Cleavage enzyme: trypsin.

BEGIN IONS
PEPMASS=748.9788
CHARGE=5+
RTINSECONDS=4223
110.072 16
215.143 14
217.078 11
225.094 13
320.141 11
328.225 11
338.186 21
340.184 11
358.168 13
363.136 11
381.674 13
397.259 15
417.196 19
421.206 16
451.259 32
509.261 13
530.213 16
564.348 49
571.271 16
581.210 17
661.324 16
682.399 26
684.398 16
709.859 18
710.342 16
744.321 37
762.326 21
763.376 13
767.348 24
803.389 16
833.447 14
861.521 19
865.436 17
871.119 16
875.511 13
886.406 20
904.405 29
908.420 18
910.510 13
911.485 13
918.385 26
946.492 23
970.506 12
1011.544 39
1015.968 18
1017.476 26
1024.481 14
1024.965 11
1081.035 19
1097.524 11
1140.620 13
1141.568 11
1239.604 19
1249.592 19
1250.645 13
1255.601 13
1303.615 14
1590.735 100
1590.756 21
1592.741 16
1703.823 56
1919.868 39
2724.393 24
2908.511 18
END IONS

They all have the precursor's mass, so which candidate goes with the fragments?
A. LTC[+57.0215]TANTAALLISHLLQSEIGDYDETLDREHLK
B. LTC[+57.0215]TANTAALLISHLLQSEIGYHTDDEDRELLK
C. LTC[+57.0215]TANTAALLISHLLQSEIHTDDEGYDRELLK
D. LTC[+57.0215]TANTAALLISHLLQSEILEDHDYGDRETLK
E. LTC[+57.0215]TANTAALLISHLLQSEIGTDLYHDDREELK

LTC[+57.0215]TANTAALLISHLLQSEIGDYDETLDREHLK, listed as A. The b and y ions that match come to 23 for A, 17 for B, 15 for C, 15 for D and 16 for E.

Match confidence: confident, 99%
Peak annotations: 1590.735 (y13), 1703.823 (y14), 1011.544 (y8), 1919.868 (y16), 744.321 (b7-H2O), 451.259 (internal LISH), 904.405 (b9), 1017.476 (b10), 682.399 (y5), 2724.393 (y23), 767.348 (y12 2+), 946.492 (y24 3+), 338.186 (internal ISH), 762.326 (b7), 886.406 (b9-H2O), 1249.592 (y21 2+), 1081.035 (y18 2+), 709.859 (y11 2+), 908.420 (y15-NH3 2+), 1015.968 (y17-NH3 2+), 2908.511 (y25), 871.119 (y22 3+), 110.072 (imm. H), 397.259 (y3), 215.143 (b2), 1024.481 (y17 2+), 225.094 (internal SH), 358.168 (internal ANTA), 1255.601 (y10), 509.261 (y4-NH3), 910.510 (y7), 911.485 (b17 2+), 1140.620 (y9), 217.078 (internal SE), 363.136 (internal TC[+57.0215]T)